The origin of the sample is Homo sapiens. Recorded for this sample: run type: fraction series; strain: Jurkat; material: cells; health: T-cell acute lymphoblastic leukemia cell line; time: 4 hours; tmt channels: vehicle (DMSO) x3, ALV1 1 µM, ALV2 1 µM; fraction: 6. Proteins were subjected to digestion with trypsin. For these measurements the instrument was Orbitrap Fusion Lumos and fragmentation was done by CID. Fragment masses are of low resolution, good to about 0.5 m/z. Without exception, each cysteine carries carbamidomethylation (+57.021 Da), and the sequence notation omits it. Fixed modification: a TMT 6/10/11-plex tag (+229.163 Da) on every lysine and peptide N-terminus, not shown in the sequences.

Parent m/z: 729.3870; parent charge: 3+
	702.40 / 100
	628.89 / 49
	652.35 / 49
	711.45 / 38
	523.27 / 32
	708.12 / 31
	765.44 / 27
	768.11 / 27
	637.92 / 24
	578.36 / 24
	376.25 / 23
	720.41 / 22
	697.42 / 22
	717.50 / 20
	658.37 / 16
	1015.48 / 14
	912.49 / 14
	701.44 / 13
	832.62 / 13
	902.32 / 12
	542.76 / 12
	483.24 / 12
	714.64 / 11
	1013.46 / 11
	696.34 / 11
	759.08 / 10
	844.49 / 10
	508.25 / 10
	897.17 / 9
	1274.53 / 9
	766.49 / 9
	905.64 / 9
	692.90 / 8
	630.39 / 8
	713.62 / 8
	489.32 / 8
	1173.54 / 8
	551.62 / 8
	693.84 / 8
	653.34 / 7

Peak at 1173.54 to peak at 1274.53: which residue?
The gap equals 100.99 and corresponds to threonine (T), which has a residue mass of 101.05.

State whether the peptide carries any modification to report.
Yes, report oxidation on M15.

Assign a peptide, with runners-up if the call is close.
SLGGNDELSATFLEM[Oxidation]K (99%)

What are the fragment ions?
y1 376.25, b8(2+) 508.25, y2 523.27, y7(2+) or b9-H2O(2+) 542.76, b9(2+) 551.62, b10-H2O(2+) 578.36, b11-H2O(2+) 628.89, a5 630.39, b11(2+) 637.92, y3 652.35, y3 isotope 653.34, b5 658.37, b12-H2O(2+) 702.40, b12(2+) 711.45, b13-H2O(2+) 759.08, y4 765.44, y4 isotope 766.49, b13(2+) 768.11, b14(2+) 832.62, b7 902.32, y5 912.49, y6 1013.46, b8 1015.48, b10 1173.54, b11 1274.53

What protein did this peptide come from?
RANBP2-like and GRIP domain-containing protein 1 (RGPD1, P0DJD0), residues 263 to 278 (shared; other genes: 6).

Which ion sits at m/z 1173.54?
What appears at m/z 1173.54 is b10, namely the first 10 residues (SLGGNDELSA), charge 1+.

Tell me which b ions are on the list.
b5, b7, b8, b9, b10, b11, b12, b13 and b14.

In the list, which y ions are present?
y1, y2, y3, y4, y5 and y6.